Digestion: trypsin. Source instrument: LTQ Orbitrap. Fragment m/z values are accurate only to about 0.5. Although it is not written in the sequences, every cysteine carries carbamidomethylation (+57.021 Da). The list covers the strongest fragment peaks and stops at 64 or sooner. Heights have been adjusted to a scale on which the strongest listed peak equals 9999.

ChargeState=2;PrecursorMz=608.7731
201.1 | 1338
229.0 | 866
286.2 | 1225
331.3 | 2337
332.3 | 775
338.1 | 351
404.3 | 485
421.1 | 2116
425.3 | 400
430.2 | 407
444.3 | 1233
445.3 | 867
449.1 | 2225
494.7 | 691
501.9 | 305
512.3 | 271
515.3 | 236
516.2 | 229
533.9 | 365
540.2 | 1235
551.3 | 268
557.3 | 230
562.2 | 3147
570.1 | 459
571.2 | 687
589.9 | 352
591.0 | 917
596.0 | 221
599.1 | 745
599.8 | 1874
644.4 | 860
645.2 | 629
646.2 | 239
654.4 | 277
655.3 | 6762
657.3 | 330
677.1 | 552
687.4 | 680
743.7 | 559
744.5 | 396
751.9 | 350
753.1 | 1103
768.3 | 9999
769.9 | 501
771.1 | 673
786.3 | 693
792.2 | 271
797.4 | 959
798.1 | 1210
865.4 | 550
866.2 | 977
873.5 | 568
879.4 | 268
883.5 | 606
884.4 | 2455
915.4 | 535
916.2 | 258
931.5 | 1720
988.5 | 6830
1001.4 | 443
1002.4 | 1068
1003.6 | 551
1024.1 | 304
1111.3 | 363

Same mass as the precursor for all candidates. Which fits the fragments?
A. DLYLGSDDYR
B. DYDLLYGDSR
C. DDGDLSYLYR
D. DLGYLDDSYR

D. The number of matched b and y ions is 8 for A, 1 for B, 4 for C and 16 for D.

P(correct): 99%
Fragment ions: 201.1 [a2], 229.0 [b2], 286.2 [b3], 338.1 [y2], 421.1 [a4], 425.3 [y3], 449.1 [b4], 494.7 [y8++], 540.2 [y4], 551.3 [y9++], 562.2 [b5], 599.8 [precursor-H2O++], 655.3 [y5], 768.3 [y6], 792.2 [b7], 879.4 [b8], 931.5 [y7], 988.5 [y8]